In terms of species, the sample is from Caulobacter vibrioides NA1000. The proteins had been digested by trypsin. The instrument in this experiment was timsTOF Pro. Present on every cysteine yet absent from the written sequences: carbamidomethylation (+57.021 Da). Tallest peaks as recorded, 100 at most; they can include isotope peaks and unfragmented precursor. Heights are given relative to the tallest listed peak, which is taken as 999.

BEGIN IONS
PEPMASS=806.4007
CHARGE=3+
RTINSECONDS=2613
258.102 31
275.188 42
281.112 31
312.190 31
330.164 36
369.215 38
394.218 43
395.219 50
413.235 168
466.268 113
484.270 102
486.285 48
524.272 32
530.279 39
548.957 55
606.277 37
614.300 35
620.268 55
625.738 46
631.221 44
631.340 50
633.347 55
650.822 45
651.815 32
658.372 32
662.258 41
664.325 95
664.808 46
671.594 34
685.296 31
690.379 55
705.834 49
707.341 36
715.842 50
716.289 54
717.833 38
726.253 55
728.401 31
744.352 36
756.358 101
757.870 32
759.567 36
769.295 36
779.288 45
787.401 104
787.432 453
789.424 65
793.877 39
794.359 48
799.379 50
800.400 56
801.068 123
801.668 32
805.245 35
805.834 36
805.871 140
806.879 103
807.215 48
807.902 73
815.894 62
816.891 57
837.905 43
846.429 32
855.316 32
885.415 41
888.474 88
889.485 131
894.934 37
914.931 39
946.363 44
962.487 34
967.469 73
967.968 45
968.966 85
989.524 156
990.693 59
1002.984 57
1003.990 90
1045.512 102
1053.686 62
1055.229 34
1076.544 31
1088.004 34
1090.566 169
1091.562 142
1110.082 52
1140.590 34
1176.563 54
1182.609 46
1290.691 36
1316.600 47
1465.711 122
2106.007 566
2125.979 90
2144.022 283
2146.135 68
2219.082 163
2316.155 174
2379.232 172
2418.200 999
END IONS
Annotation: -
Leading candidate: no confident match
Neutral mass: 2416.180 Da